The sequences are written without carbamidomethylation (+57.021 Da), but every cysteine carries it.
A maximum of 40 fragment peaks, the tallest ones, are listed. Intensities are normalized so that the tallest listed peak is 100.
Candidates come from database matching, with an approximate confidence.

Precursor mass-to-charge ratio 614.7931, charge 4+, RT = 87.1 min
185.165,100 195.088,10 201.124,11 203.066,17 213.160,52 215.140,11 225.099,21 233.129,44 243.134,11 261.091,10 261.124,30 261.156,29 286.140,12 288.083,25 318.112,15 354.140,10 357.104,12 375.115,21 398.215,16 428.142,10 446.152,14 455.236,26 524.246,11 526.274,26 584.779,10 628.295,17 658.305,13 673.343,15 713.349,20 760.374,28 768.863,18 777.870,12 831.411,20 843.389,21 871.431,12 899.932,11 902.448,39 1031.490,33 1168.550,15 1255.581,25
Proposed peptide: VLASDGDLMEGISHEAASFAGHNK (99%)
Calculated monoisotopic mass: 2455.1438 Da
Matched intensity: 72%
Neutral mass: 2455.143 Da
Specificity: one end was not made by the enzyme
Residues whose order the peaks leave open: V1-L2, A3-D7, M9-I12, H14-E15, N23-K24
Interpreted peaks: y2 = 261.16; y3 = 398.22; y4 = 455.24; y5 = 526.27; y6 = 673.34; y7 = 760.37; y8 = 831.41; y9 = 902.45; y11 = 1168.55; y11++ = 584.78; y12 = 1255.58; y12++ = 628.30; y16++ = 843.39; y17++ = 899.93; b2 = 213.16; b7 = 658.31; a2 = 185.17; int. GH = 195.09; int. IS = 201.12; int. SD = 203.07; int. SH = 225.10; int. ME = 261.09; int. GDL = 286.14; int. DGD = 288.08; int. MEG = 318.11; int. SHE = 354.14; int. SDGD = 375.12

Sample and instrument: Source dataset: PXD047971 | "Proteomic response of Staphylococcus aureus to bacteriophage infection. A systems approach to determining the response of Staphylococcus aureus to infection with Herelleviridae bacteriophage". The origin of the sample is Staphylococcus aureus. Sample details: strain: SA191REV (sequence type 239); material: cells; medium: LB. The digesting enzyme was trypsin. Recorded on Q Exactive HF.